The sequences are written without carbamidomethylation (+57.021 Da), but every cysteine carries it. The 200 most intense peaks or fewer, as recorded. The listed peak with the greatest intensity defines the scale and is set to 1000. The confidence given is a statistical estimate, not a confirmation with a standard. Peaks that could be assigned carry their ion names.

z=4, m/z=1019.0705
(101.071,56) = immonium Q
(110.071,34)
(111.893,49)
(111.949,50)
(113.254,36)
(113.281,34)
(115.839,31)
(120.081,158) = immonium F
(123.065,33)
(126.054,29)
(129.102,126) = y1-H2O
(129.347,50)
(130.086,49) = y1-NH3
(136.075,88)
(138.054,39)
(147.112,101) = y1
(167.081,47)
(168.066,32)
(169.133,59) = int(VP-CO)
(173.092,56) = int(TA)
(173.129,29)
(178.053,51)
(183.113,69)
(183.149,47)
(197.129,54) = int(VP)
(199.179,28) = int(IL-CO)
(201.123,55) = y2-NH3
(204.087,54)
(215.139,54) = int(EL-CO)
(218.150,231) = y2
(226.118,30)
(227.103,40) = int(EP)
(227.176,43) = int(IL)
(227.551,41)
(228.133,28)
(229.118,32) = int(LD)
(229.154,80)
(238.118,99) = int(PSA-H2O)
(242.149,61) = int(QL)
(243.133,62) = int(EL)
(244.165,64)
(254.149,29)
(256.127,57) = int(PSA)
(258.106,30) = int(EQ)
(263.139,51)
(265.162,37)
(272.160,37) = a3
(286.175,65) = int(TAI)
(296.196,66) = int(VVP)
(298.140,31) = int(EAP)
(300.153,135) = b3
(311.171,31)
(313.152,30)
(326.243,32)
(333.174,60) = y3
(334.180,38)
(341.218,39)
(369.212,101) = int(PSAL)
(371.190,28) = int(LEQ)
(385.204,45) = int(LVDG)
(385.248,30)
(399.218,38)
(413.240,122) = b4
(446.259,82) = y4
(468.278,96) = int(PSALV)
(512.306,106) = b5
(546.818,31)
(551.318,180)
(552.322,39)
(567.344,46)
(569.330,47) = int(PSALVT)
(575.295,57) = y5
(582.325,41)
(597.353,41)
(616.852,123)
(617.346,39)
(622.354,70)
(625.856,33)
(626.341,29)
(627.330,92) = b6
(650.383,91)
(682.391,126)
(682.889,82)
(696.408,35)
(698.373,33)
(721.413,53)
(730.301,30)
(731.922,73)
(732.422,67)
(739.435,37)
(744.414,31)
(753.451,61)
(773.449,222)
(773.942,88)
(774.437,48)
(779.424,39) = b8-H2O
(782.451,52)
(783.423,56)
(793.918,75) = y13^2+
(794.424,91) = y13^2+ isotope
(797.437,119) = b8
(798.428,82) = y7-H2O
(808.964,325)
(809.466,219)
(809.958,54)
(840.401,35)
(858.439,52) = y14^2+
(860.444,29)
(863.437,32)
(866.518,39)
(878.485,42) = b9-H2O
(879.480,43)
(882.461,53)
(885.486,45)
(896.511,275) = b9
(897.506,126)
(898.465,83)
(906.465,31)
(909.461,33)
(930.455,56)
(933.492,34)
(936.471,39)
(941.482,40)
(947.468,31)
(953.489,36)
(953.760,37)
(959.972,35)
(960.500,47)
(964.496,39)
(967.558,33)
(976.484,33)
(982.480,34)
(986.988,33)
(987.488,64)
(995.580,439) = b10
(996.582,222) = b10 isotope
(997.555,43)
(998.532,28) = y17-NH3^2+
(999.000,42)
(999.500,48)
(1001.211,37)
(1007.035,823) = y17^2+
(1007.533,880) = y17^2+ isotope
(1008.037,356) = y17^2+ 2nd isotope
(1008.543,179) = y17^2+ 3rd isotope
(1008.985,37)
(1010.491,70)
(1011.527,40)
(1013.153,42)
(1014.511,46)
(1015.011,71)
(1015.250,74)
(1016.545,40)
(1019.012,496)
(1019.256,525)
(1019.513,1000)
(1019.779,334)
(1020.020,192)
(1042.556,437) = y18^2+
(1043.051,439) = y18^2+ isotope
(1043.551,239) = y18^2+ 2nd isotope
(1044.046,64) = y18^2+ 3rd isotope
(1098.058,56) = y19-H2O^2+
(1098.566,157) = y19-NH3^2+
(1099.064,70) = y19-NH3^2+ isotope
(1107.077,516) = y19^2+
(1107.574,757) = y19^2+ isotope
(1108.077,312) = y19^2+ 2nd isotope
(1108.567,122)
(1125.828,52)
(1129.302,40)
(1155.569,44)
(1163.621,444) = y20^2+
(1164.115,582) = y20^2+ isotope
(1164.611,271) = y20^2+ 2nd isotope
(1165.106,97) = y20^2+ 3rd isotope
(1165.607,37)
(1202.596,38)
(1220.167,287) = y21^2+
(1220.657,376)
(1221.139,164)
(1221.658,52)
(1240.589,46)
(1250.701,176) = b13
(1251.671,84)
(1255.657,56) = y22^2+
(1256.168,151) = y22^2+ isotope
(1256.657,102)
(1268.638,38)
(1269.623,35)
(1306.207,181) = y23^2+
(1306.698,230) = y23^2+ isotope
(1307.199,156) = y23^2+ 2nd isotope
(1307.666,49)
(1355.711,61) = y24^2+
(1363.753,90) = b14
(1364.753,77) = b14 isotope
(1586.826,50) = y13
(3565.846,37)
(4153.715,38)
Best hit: LGELVDGLVVPSALVTAILEAPVTEPRFLEQLQELDAK
Reliability: fairly high, 90%
Competing matches: n/a
Modified residues: none | Theoretical neutral mass: 4072.2348 Da | Share of listed intensity explained: 56% | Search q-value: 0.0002 | Protein: Vacuolar protein sorting-associated protein 52 homolog (VPS52, Q8N1B4) | Observed mass: 4072.253 Da | Order taken from the database: L1-E3, G7-L8, P11-A13, P22-T24, P26-Q33

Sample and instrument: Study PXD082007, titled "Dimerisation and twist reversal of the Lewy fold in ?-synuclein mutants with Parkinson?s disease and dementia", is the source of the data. The sample was sourced from Homo sapiens. Sample conditions: material: brain; extract: sarkosyl-insoluble fraction; method: label-free LC-MS/MS, Q Exactive Plus. Enzyme: trypsin. Fragmentation mode: HCD.